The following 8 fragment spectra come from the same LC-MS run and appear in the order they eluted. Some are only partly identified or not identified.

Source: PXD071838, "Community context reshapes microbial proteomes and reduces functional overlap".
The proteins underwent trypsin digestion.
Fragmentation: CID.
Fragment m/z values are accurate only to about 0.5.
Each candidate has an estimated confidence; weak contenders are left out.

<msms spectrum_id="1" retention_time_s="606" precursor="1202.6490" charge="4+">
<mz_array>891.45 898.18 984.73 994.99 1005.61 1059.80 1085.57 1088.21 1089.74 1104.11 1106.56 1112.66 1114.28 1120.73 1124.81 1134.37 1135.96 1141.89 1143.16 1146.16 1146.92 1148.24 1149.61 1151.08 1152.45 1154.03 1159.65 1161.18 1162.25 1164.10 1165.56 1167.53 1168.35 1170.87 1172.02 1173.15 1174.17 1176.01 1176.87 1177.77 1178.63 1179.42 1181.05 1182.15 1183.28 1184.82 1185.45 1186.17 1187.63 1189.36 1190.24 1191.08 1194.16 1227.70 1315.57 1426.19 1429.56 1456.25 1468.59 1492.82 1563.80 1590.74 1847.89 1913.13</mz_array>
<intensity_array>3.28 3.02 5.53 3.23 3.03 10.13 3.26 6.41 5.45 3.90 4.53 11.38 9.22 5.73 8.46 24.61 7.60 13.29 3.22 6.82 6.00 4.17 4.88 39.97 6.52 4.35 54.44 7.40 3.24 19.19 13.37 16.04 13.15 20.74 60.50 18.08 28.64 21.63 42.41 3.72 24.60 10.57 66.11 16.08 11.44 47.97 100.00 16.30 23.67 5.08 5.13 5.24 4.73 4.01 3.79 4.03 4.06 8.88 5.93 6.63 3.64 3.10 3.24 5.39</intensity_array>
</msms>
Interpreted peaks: no assignments
What it could be: no reliable match

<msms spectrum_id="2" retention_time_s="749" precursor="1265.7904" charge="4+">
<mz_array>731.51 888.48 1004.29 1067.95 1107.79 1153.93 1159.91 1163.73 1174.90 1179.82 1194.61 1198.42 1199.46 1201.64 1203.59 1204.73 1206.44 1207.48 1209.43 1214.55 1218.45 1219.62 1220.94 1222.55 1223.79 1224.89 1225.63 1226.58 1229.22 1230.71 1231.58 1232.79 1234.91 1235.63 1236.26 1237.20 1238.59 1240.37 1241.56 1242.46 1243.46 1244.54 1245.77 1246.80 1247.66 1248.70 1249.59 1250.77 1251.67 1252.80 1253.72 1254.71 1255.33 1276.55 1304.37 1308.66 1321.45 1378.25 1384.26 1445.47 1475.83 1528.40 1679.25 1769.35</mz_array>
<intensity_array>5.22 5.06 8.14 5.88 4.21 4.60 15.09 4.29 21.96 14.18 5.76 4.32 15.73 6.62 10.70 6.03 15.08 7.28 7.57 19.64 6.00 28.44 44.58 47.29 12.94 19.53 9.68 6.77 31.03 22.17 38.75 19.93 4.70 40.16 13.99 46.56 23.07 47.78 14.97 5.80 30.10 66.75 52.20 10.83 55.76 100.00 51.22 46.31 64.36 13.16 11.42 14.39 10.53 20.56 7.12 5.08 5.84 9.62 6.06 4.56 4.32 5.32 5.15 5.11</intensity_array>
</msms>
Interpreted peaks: no assignments
What it could be: no peptide assigned

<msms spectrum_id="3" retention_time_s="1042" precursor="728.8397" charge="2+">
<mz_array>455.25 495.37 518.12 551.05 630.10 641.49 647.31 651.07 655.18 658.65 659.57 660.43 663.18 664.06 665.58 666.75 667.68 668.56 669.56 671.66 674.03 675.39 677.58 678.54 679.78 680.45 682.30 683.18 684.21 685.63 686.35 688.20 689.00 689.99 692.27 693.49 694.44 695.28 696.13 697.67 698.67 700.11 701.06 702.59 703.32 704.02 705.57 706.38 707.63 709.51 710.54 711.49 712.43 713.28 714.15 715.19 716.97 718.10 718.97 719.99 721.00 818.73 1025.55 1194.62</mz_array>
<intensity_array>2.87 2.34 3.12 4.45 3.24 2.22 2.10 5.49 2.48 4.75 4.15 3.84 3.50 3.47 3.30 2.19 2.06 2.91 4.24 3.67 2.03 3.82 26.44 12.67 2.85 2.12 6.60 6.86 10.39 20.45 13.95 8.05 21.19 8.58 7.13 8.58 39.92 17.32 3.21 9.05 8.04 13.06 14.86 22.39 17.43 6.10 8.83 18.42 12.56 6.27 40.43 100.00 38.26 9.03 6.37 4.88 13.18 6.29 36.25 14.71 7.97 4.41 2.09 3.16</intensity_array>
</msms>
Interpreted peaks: no assignments
What it could be: no peptide assigned

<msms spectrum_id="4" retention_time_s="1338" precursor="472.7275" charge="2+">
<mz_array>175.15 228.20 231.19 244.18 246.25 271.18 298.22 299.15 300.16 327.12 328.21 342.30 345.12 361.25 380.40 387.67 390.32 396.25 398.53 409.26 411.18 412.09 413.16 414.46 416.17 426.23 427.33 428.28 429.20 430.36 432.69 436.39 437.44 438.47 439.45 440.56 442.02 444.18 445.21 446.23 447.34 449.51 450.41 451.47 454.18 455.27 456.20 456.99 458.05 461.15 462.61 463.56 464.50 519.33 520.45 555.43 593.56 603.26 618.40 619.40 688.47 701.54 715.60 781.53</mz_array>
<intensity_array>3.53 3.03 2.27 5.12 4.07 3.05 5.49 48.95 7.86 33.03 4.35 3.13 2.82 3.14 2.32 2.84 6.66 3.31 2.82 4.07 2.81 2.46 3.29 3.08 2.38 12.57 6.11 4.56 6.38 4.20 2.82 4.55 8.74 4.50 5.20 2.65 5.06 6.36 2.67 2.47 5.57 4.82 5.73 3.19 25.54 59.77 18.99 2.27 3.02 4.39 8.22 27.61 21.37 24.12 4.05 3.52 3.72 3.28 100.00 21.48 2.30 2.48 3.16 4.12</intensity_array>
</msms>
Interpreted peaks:
mz,ion
175.15,y1 +R
390.32,y3 +NT
519.33,y4 +E
618.40,y5 +V
781.53,y6 +Y
327.12,b2 +YY
426.23,b3 +V
299.15,a2
463.56,parent-18^2
520.45,y4 isotope
619.40,y5 isotope
What it could be:
- YYVENTR, favoured, 75%

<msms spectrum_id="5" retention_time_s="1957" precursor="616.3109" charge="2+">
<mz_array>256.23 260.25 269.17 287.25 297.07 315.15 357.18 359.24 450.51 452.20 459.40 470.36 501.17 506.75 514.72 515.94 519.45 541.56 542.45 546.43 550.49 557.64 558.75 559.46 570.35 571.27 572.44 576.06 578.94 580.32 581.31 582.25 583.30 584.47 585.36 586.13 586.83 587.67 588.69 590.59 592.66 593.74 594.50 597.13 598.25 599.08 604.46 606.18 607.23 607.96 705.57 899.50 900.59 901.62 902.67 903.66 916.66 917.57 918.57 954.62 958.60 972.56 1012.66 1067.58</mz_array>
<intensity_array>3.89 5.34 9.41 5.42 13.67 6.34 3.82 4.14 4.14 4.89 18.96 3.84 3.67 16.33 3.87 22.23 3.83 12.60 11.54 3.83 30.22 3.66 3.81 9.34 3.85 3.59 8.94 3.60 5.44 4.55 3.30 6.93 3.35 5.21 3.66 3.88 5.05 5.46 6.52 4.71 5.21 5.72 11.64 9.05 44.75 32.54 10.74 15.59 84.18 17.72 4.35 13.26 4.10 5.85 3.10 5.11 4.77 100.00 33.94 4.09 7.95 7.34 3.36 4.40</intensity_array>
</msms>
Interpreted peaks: no assignments
What it could be: unknown

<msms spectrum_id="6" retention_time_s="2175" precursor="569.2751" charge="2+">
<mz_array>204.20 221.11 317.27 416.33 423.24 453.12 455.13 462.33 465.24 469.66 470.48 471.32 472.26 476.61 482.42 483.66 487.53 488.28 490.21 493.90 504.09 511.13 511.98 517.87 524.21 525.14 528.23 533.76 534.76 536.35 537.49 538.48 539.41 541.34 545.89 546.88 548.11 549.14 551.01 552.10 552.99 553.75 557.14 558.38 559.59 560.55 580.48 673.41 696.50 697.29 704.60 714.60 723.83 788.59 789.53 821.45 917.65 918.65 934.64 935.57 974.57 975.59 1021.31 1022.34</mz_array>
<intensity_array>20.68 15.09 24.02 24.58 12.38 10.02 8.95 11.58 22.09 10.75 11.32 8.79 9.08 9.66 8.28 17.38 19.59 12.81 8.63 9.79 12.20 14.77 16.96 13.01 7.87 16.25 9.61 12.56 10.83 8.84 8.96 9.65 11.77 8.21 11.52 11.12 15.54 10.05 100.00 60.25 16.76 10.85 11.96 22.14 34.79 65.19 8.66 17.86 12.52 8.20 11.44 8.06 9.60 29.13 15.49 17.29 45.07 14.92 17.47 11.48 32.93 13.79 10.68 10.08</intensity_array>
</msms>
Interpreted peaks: no assignments
What it could be: unassigned

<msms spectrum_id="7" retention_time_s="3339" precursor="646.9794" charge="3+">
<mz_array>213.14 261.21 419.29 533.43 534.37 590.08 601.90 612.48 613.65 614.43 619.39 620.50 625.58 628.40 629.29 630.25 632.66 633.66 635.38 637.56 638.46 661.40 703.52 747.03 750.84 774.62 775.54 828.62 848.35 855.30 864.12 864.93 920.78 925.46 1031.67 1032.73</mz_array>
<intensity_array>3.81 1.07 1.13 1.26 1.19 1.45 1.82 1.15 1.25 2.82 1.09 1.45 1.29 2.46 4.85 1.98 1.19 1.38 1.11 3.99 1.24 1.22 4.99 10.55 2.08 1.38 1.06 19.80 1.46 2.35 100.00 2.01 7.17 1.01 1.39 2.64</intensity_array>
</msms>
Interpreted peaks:
mz,ion
703.52,y12^2
747.03,y13^2 +S
828.62,y14^2 +Y
864.12,y15^2 +A
920.78,y16^2 +L
213.14,b2 +VL
What it could be:
- VLAYSGDVMTVENHFEK, probable, 90%
Modifications: none
Mass error: -1.5 ppm
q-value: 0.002
Protein: Cupin domain-containing protein (SAMN02745229_00679, A0A1M5U0D6)
Residues: 25-41
Residues the ladder does not order: G6-K17

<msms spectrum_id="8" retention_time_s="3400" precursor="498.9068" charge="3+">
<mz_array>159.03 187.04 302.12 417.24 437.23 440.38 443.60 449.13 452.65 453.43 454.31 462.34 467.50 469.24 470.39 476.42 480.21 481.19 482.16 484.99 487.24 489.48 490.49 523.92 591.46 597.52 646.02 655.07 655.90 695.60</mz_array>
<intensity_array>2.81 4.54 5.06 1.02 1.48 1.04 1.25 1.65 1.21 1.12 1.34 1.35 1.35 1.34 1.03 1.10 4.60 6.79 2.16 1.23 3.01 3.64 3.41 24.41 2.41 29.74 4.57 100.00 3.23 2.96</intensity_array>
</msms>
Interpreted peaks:
mz,ion
591.46,y5
523.92,y9^2
597.52,y10^2 +F
655.07,y11^2 +D
187.04,b2 +DA
302.12,b3 +D
646.02,y11-18^2
159.03,a2
What it could be:
- DADFGRLEEDLSK, probable, 95%
Modifications: none
Mass error: -0.8 ppm
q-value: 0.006
Protein: UPF0237 protein SAMN02745229_00421 (SAMN02745229_00421, A0A1M5SWB1)
Residues: 55-67
Residues the ladder does not order: D1-A2, G5-E8, E9-K13